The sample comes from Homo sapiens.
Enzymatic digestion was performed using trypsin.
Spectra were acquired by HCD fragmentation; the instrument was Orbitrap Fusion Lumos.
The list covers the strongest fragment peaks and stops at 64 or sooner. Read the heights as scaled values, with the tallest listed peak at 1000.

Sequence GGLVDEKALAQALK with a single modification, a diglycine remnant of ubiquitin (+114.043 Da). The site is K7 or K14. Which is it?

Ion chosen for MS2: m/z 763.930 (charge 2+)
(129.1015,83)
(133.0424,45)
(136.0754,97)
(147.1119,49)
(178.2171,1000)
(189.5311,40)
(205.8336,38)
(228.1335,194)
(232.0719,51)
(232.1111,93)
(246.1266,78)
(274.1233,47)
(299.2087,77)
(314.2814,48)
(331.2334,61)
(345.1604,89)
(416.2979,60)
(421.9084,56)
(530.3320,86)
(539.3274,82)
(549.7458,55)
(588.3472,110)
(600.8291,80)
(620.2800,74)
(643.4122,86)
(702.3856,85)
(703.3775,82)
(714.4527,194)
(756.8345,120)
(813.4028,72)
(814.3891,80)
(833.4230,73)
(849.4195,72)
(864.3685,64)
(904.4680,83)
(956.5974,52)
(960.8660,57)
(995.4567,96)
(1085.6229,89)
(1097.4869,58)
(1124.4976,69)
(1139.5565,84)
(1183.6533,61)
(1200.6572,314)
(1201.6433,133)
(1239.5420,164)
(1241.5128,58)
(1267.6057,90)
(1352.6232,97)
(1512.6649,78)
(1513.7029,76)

Placement on K7 fits y_5 at 530.3320, y_6 at 643.4122 and y_7 at 714.4527; placement on K14 does not. GGLVDEK(+114.04)ALAQALK, with K7 as the site.

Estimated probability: 0.99
Annotated peaks:
y_1-H2O: 129.1015
y_1: 147.1119
b_3: 228.1335
y_3: 331.2334
y_5: 530.3320
y_10^2: 600.8291
y_6: 643.4122
y_7: 714.4527
b_7: 813.4028
y_8: 956.5974
y_9: 1085.6229
y_10-NH3: 1183.6533
y_10: 1200.6572